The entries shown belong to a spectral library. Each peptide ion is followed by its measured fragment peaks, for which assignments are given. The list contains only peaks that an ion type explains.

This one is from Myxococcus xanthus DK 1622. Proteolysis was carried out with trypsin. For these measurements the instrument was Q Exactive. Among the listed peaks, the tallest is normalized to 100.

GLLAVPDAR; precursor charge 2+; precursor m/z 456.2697
70.066 22 imm(P)
72.082 23 imm(V)
86.097 100 imm(L/I)
143.118 23 a2
157.134 4 int. LA-CO
158.092 2 y1-NH3
171.113 15 b2
175.119 11 y1
185.129 10 int. LA
197.128 2 int. VP
213.087 2 int. PD
229.622 2 y4^2
246.156 41 y2
284.197 14 b3
355.234 5 b4
441.211 3 y4-NH3
458.236 19 y4
557.305 10 y5
628.341 17 y6
741.425 7 y7
Est. probability: 99%

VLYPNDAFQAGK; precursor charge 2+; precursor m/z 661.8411
101.072 3 imm(Q)
120.081 9 imm(F)
129.102 10 y1-H2O
130.086 3 y1-NH3
136.076 100 imm(Y)
147.113 6 y1
184.108 2 int. PN-CO
185.165 83 a2
186.124 3 y2-H2O
204.134 10 y2
212.103 10 int. PN
213.160 90 b2
233.129 7 int. YP-CO
261.123 5 int. YP
275.171 12 y3
327.130 10 int. PND
347.172 3 int. AFQ
376.223 3 b3
385.220 4 y4-H2O
386.203 7 y4-NH3
398.167 8 int. PNDA
403.231 10 y4
465.719 7 y9-NH3^2
474.233 52 y9^2
545.234 6 int. PNDAF
547.251 3 y10-NH3^2
550.299 11 y5
555.765 18 y10^2
621.336 10 y6
673.295 7 int. PNDAFQ
736.362 12 y7
833.373 3 y8-NH3
850.405 21 y8
929.442 2 y9-H2O
947.458 77 y9
1110.518 16 y10
Est. probability: 99%

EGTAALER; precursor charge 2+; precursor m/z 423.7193
74.061 33 imm(T)
84.045 19 imm(E-H2O)
86.097 9 imm(L/I)
102.055 21 a1
115.087 5 int. AA-CO
143.082 4 int. AA
145.097 14 int. TA-CO
155.081 6 int. TA-H2O
158.092 1 y1-NH3
159.077 6 a2
169.061 16 b2-H2O
173.092 16 int. TA
175.119 44 y1
185.128 3 int. AL
187.072 9 b2
215.139 1 int. LE-CO
243.134 3 int. LE
270.108 30 b3-H2O
280.160 2 y5^2
286.153 3 y2-H2O
287.134 5 y2-NH3
288.118 3 b3
304.161 30 y2
321.683 3 y6-H2O^2
341.146 27 b4-H2O
350.193 9 y7-H2O^2
400.218 4 y3-NH3
412.183 7 b5-H2O
417.245 68 y3
471.260 1 y4-NH3
488.283 100 y4
559.320 42 y5
660.367 9 y6
717.389 8 y7
Est. probability: 99%

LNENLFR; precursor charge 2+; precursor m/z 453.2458
86.097 100 imm(L/I)
87.056 2 imm(N)
102.055 3 imm(E)
112.087 1 imm(R-NH3)
120.081 4 imm(F)
158.093 2 y1-NH3
175.119 16 y1
200.139 4 a2
211.108 7 b2-NH3
216.098 1 int. NE-CO
226.083 1 int. NE-H2O
228.134 10 b2
244.093 4 int. NE
305.160 3 y2-NH3
322.188 9 y2
339.168 1 b3-H2O
340.151 1 b3-NH3
357.178 1 b3
532.287 2 y4-NH3
549.316 10 y4
660.352 3 y5-H2O
678.357 19 y5
775.372 6 y6-NH3
792.400 18 y6
Est. probability: 99%

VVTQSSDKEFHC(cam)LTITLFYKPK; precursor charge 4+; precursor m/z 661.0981
187.144 29 int. LT-CO
197.129 8 int. LT-H2O
199.144 60 b2
201.124 14 int. VT
215.139 25 int. LT
226.155 22 y2-H2O
230.114 44 int. TQ
244.166 100 y2
292.165 28 int. YK
317.145 9 int. TQS
341.700 22 y5^2
362.206 11 int. TLF
372.260 30 y3
439.235 10 int. FYK
535.324 56 y4
682.393 93 y5
738.705 8 y18^3
766.363 14 b13^2
795.482 33 y6
807.881 39 b14-H2O^2
815.081 21 y20^3
816.887 25 b14^2
864.415 15 b15-H2O^2
873.436 9 b15^2
896.527 35 y7
914.951 31 b16-H2O^2
923.951 10 b16^2
1107.575 17 y18^2
1110.653 17 y9
1223.732 10 y10
Est. probability: 99%

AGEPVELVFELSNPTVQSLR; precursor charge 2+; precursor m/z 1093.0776
169.134 23 int. PV-CO
175.119 10 y1
187.071 5 int. GE
197.129 21 int. PV
215.139 4 int. EL-CO
227.102 8 int. EP
243.134 4 int. EL
258.108 7 b3
284.123 5 int. GEP
288.203 2 y2
326.171 45 int. EPV
342.204 7 int. VEL
355.162 4 b4
375.236 10 y3
426.234 6 a5
439.255 44 int. PVEL
454.230 11 b5
503.294 20 y4
538.325 19 int. PVELV
555.274 5 a6
565.260 5 b6-H2O
583.273 18 b6
602.361 4 y5
668.360 6 a7
678.345 3 b7-H2O
685.393 4 y6-H2O
696.357 22 b7
703.403 4 y6
767.429 4 a8
783.436 4 y7-NH3
795.427 18 b8
800.462 62 y7
897.476 4 y8-NH3
914.506 26 y8
942.493 5 b9
983.526 2 y9-H2O
984.507 2 y9-NH3
1001.537 61 y9
1071.532 5 b10
1114.621 42 y10
1184.622 2 b11
1225.646 2 y11-H2O
1226.642 5 y11-NH3
1243.661 39 y11
1390.732 100 y12
1489.799 55 y13
1602.886 26 y14
1731.932 18 y15
Est. probability: 99%